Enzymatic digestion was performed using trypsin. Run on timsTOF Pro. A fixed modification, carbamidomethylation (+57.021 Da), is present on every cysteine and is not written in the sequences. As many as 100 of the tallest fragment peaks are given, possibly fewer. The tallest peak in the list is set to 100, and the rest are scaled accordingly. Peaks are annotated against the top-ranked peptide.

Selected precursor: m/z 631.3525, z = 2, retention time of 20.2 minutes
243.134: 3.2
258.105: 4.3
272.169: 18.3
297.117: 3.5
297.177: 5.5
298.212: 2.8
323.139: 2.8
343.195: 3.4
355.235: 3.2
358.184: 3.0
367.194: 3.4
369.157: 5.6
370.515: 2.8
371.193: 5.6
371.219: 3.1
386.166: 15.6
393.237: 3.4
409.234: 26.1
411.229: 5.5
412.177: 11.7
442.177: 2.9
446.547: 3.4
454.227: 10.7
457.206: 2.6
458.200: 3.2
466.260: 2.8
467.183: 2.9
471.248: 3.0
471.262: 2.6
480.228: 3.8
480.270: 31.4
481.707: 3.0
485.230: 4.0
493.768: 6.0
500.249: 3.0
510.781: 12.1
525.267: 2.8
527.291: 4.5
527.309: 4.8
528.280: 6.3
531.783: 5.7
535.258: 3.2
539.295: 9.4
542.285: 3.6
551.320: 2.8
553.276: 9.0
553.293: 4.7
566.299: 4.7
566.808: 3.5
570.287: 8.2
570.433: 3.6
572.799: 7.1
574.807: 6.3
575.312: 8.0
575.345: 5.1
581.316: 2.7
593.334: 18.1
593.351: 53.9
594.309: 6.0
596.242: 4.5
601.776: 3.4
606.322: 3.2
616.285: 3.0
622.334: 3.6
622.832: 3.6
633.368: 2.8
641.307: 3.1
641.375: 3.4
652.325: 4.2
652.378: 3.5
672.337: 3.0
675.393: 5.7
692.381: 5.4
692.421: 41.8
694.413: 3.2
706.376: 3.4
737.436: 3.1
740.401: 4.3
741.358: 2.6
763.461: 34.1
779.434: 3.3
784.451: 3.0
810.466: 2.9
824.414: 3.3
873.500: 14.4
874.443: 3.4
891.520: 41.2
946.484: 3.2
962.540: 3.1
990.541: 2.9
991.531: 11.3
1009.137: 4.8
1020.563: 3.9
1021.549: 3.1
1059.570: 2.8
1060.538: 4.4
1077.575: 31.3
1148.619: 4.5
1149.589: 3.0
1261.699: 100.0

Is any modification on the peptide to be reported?
The answer is no.

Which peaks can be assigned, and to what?
y2 +PR (272.169) | y3 +H (409.234) | y4 +A (480.270) | y5 +L (593.351) | y6 +V (692.421) | y7 +A (763.461) | y8 +Q (891.520) | y9 +E (1020.563) | y9++ (510.781) | y10 +G (1077.575) | y10++ (539.295) | y11 +A (1148.619) | y11++ (574.807) | b4 (371.193) | b6 +QA (570.287) | b10 (990.541) | y6-NH3 (675.393) | y10-H2O (1059.570) | y10-NH3 (1060.538) | y11-NH3++ (566.299) | b7-NH3 (652.325) | a4 (343.195) | a10 (962.540) | precursor-NH3++ (622.832) | precursor (1261.699) | int AVLA (355.235) | int AGEQ (386.166) | y11++ M+1 (575.312)

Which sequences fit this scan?
LAGEQAVLAHPR (almost certain, 99%)

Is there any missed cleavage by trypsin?
There are none.

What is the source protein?
dTDP-4-dehydrorhamnose reductase (CCNA_03730, A0A0H3CFS1), residues 129 to 140.

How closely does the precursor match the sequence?
The expected m/z is 631.3542, making the error -2.7 ppm.